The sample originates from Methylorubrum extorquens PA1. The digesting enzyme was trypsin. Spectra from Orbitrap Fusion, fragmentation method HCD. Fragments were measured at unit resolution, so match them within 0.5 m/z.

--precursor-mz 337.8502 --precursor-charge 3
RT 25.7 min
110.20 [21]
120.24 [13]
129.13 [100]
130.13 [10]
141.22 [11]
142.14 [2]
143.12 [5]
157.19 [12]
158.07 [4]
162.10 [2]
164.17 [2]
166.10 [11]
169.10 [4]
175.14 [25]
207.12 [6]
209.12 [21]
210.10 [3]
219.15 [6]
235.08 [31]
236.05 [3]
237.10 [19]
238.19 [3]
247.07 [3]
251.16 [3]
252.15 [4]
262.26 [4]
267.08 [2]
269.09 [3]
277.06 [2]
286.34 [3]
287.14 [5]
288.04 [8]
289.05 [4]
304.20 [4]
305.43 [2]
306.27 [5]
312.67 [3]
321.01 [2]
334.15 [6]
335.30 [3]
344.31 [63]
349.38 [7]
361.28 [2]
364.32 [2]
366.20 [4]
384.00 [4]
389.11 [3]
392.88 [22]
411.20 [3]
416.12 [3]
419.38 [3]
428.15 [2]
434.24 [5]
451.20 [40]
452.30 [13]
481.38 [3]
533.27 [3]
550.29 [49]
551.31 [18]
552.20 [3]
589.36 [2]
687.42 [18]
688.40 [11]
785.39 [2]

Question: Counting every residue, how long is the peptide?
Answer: 9 residues in total.

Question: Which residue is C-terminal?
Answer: Arginine, R.

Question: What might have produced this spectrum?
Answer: GVAPHVFER
ID confidence: 99%
Alternatives: none in contention

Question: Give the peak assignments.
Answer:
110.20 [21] [Imm-H]
120.24 [13] [Imm-F]
129.13 [100] [a2]
130.13 [10] [?]
141.22 [11] [?]
142.14 [2] [?]
143.12 [5] [?]
157.19 [12] [b2]
158.07 [4] [?]
162.10 [2] [?]
164.17 [2] [?]
166.10 [11] [?]
169.10 [4] [?]
175.14 [25] [y1]
207.12 [6] [?]
209.12 [21] [?]
210.10 [3] [?]
219.15 [6] [?]
235.08 [31] [?]
236.05 [3] [?]
237.10 [19] [?]
238.19 [3] [?]
247.07 [3] [?]
251.16 [3] [?]
252.15 [4] [?]
262.26 [4] [?]
267.08 [2] [?]
269.09 [3] [?]
277.06 [2] [?]
286.34 [3] [?]
287.14 [5] [y2-NH3]
288.04 [8] [?]
289.05 [4] [?]
304.20 [4] [y2]
305.43 [2] [?]
306.27 [5] [?]
312.67 [3] [?]
321.01 [2] [?]
334.15 [6] [?]
335.30 [3] [?]
344.31 [63] [y5++]
349.38 [7] [?]
361.28 [2] [?]
364.32 [2] [?]
366.20 [4] [?]
384.00 [4] [?]
389.11 [3] [?]
392.88 [22] [y6++]
411.20 [3] [?]
416.12 [3] [?]
419.38 [3] [?]
428.15 [2] [?]
434.24 [5] [?]
451.20 [40] [y3]
452.30 [13] [y3 13C]
481.38 [3] [?]
533.27 [3] [?]
550.29 [49] [y4]
551.31 [18] [y4 13C]
552.20 [3] [?]
589.36 [2] [?]
687.42 [18] [y5]
688.40 [11] [?]
785.39 [2] [?]

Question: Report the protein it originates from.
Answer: Acyl CoA:acetate/3-ketoacid CoA transferase (KEC54_11815, A0A1P8QV87), residues 624 to 632 (shared; other genes: 1).